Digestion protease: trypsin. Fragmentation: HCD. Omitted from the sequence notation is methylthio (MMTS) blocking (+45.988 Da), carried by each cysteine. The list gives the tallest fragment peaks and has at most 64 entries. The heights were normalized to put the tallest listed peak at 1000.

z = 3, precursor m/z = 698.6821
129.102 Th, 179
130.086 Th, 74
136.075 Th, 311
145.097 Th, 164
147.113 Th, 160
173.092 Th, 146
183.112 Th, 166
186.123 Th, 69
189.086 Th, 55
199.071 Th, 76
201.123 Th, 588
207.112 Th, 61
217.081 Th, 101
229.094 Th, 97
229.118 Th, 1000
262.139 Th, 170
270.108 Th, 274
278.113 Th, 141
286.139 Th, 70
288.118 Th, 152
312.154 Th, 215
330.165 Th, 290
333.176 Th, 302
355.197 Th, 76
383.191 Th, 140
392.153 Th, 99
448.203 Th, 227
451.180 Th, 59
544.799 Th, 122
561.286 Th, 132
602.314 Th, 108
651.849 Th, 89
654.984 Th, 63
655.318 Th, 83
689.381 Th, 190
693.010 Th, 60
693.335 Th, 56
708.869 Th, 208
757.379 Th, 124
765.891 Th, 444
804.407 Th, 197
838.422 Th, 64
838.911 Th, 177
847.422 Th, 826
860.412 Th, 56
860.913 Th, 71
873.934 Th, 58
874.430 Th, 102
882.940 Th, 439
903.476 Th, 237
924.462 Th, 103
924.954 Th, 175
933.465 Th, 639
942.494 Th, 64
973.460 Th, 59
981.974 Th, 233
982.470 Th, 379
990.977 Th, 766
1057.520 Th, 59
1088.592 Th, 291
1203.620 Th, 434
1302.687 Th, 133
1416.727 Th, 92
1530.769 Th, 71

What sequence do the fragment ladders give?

A neutral mass of 2093.024 Da follows from the precursor at m/z 698.6821 with charge 3+.

y ladder, starting at 19.018 for water plus a proton, read from the C-terminus:
y1 147.113: +128.095 = K
y2 262.139: +115.026 = D
y3 333.176: +71.037 = A
y4 448.203: +115.027 = D
y5 561.286: +113.083 = L/I
y6 689.381: +128.095 = K
y7 804.407: +115.026 = D
y8 903.476: +99.069 = V
y10 1088.592: +185.116 = a gap that may be G + K (this step gives no order)
y11 1203.620: +115.028 = a mass that would fit D
y12 1302.687: +99.067 = V
y13 1416.727: +114.040 = N
y14 1530.769: +114.042 = N
Mass difference, last y ion to MH+: 563.26 = residues left unassigned

For the b series, read from the N-terminus and start from a proton (1.007):
b2 229.118: +228.111 = a gap that may be D + L/I, or E + V, or M + P (this step gives no order)
b3 330.165: +101.047 = T

b 330.165 plus y 1530.769 differs from the neutral mass plus two protons by 234.11 = a gap that may be A + Y, or F + S, or H + P (this step gives no order)

Putting the steps together: [gap 228.111]T[gap 234.11]NNV[gap 115.028][gap 185.116]VDKLDADK. This is not a full sequence. Each L may be isoleucine.

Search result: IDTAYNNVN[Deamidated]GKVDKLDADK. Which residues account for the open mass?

The gap of 228.111 is ID, calculated 228.111.
The gap of 234.11 is AY, calculated 234.100.
The gap of 115.028 is N[Deamidated], calculated 115.027.
The gap of 185.116 is GK, calculated 185.116.
Whole peptide: calculated 2093.028 Da, measured 2093.024.

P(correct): 0.99
Fragment assignments:
147.11: y_1
262.14: y_2
333.18: y_3
448.20: y_4
561.29: y_5
689.38: y_6
804.41: y_7
903.48: y_8
1088.59: y_10
544.80: y_10++
1203.62: y_11
602.31: y_11++
1302.69: y_12
651.85: y_12++
1416.73: y_13
708.87: y_13++
1530.77: y_14
765.89: y_14++
847.42: y_15++
882.94: y_16++
933.47: y_17++
990.98: y_18++
229.12: b_2
330.17: b_3
129.10: y_1-H2O
130.09: y_1-NH3
757.38: y_14-NH3++
838.42: y_15-H2O++
838.91: y_15-NH3++
873.93: y_16-H2O++
874.43: y_16-NH3++
924.46: y_17-H2O++
924.95: y_17-NH3++
981.97: y_18-H2O++
982.47: y_18-NH3++
312.15: b_3-H2O
383.19: b_4-H2O
201.12: a_2
693.01: precursor-NH3+++
145.10: int TA-CO
173.09: int TA
186.12: int GK
189.09: int DT-CO
199.07: int DT-H2O
217.08: int DT
229.09: int NN
270.11: int DTA-H2O
278.11: int YN
288.12: int DTA
392.15: int YNN
451.18: int DTAY
136.08: Imm-Y